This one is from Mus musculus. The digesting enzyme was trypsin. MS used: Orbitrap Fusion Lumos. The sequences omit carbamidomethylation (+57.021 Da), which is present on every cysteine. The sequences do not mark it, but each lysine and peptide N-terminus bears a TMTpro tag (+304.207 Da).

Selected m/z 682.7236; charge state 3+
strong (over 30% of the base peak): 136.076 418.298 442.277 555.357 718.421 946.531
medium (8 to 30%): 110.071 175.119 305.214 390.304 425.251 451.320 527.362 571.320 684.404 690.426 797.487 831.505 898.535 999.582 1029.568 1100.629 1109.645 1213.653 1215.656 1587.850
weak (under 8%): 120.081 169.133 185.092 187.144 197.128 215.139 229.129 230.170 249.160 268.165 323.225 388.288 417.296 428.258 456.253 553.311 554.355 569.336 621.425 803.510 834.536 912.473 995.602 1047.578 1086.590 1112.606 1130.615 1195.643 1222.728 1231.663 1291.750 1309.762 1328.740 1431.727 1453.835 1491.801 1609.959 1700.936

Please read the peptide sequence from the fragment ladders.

The 3+ precursor ion, m/z 682.7236, has neutral mass 2045.149 Da.

y series from the C-terminal end, starting value H2O + H+ (19.018):
y1 175.119: +156.101 = R
y ion 442.277: +267.158 = residues not identified by this step
y ion 571.320: +129.043 = E
y ion 684.404: +113.084 = L/I
y ion 797.487: +113.083 = L/I
y ion 898.535: +101.048 = T
y ion 999.582: +101.047 = T
y ion 1100.629: +101.047 = T
y ion 1215.656: +115.027 = D
y ion 1328.740: +113.084 = L/I
y ion 1491.801: +163.061 = Y
MH+ exceeds the last y ion by 554.36, corresponding to a gap that could be H + L/I, after taking off the terminal +304.21

b ions, from the N-terminus, starting at a proton (1.007):
b1 418.298: +417.291 = L/I with the terminal +304.21
b2 555.357: +137.059 = H
b3 718.421: +163.064 = Y
b4 831.505: +113.084 = L/I
b5 946.531: +115.026 = D
b6 1047.578: +101.047 = T

Result: LHYLDTTTLLE[267.158]R, incomplete where a mass is shown. L is written for L/I.

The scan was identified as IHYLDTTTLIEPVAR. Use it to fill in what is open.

PVA accounts for the 267.158 gap (calc. 267.158).
Total: 2045.148 Da calculated, 2045.149 Da from the precursor.

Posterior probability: 99%
Fragment ions: [(555.357, "b_2+"), (418.298, "b_1+"), (136.076, "Imm-Y"), (442.277, "y_4+"), (946.531, "b_5+"), (718.421, "b_3+"), (684.404, "y_6+"), (110.071, "Imm-H"), (898.535, "y_8+"), (797.487, "y_7+"), (527.362, "a_2+"), (1215.656, "y_11+"), (571.320, "y_5+"), (1100.629, "y_10+"), (999.582, "y_9+"), (175.119, "y_1+"), (305.214, "tag ion"), (390.304, "a_1+"), (425.251, "y_4-NH3+"), (831.505, "b_4+"), (690.426, "a_3+"), (1029.568, "b_6-H2O+"), (1328.740, "y_12+"), (197.128, "int PV"), (803.510, "a_4+"), (1047.578, "b_6+"), (229.129, "y_2-NH3+"), (169.133, "int PV-CO"), (1231.663, "b_8-H2O+"), (1130.615, "b_7-H2O+"), (553.311, "y_5-H2O+"), (268.165, "int PVA"), (215.139, "int TL"), (187.144, "int TL-CO"), (1491.801, "y_13+")]